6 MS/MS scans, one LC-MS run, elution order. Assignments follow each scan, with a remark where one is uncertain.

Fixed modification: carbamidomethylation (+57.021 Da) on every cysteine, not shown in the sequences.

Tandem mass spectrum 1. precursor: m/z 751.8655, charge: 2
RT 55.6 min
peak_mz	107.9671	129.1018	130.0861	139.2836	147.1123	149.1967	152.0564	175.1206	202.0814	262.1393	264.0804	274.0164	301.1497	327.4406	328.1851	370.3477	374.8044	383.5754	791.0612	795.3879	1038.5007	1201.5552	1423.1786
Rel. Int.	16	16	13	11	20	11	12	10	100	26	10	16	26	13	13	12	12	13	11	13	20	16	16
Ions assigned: 147.1123 y1, 262.1393 y2, 795.3879 y7, 1038.5007 y9, 1201.5552 y10, 202.0814 b2, 301.1497 b3, 129.1018 y1-H2O, 130.0861 y1-NH3
Top hit: SNVYDKDSALFDK as its M+1 isotope - 99%

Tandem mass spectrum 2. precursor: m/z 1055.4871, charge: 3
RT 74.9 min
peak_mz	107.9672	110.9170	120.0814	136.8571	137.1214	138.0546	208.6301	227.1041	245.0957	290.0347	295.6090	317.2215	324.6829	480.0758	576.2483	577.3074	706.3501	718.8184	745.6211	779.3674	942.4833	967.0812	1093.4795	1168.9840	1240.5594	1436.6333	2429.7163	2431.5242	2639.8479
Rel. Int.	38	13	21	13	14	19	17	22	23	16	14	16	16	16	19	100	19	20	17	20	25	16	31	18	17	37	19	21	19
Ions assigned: 577.3074 y5, 706.3501 y6, 1093.4795 y10, 1436.6333 y13, 718.8184 y13 2+, 942.4833 b9, 120.0814 imm F
Top hit: GLLTSDQNLQSDPETQPM(+15.99)VSDNAEPGTFR as its M+1 isotope - 55%

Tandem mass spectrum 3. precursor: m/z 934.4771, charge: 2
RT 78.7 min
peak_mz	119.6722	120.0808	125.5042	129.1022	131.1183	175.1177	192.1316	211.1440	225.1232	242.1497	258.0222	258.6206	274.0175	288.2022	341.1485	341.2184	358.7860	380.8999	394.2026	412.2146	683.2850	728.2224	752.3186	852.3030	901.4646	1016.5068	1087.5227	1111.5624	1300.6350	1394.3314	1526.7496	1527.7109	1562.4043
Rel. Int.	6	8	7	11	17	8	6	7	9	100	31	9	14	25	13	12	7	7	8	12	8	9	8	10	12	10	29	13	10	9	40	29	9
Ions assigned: 175.1177 y1, 288.2022 y2, 901.4646 y7, 1016.5068 y8, 1087.5227 y9, 1300.6350 y11, 1526.7496 y13, 242.1497 b2, 341.2184 b3, 225.1232 b2-NH3
Top hit: LQVPENVADLEQQDLR as its M+1 isotope - 98%

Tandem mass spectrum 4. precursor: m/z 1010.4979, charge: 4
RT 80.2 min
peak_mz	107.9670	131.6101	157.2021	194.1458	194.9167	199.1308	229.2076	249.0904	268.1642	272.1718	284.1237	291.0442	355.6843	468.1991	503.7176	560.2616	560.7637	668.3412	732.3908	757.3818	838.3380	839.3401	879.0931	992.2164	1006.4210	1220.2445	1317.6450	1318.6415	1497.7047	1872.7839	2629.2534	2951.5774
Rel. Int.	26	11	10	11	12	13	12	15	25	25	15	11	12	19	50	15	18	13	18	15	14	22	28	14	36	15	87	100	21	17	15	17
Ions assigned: 272.1718 y2, 757.3818 y6, 1497.7047 y13, 1317.6450 y25 2+, 249.0904 b2, 838.3380 b7, 1006.4210 b9, 268.1642 LPG internal, 284.1237 PGE internal, 839.3401 b7 iso1
Top hit: TM(+15.99)FVNDNPALATLPGEGAAQNLVTVGPCAINQPHNHPR as its M+1 isotope - 60%

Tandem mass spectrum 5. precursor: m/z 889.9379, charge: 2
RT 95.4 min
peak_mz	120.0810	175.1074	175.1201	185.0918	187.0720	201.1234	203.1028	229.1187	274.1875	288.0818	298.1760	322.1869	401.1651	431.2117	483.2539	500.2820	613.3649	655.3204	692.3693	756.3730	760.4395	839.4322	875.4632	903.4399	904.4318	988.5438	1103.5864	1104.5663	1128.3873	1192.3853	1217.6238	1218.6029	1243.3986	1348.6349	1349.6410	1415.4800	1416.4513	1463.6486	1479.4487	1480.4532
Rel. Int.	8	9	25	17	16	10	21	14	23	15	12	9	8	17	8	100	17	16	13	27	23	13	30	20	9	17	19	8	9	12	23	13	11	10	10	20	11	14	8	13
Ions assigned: 175.1201 y1, 274.1875 y2, 500.2820 y4, 613.3649 y5, 760.4395 y6, 875.4632 y7, 988.5438 y8, 1103.5864 y9, 1217.6238 y10, 1348.6349 y11, 203.1028 b2, 431.2117 b4, 483.2539 y4-NH3, 185.0918 b2-H2O, 298.1760 b3-H2O, 175.1074 a2, 201.1234 LD-CO internal, 229.1187 LD internal, 120.0810 imm F, 1349.6410 y11 iso1
Top hit: TTLDMNDLDFIPEVR - 99%

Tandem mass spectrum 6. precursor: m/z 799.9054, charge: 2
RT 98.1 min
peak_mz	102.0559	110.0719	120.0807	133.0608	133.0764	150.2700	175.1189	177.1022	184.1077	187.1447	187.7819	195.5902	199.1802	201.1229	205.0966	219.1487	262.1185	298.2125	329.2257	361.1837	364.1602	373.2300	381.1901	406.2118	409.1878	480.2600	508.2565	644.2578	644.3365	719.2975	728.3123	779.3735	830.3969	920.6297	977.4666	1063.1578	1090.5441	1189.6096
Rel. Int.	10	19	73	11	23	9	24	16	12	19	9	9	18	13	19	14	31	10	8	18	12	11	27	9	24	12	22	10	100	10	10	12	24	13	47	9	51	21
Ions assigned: 175.1189 y1, 361.1837 y3, 644.3365 y6, 830.3969 y8, 977.4666 y9, 1090.5441 y10, 1189.6096 y11, 205.0966 b2, 262.1185 b3, 409.1878 b4, 508.2565 b5, 177.1022 a2, 381.1901 a4, 480.2600 a5, 120.0807 imm F
Top hit: GFGFVIFADPSVADR as its M+1 isotope - 99%

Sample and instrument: Organisms in this study: Physcomitrium patens and Arabidopsis thaliana. Peptides were produced with trypsin as the protease. Acquisition was done on Q Exactive.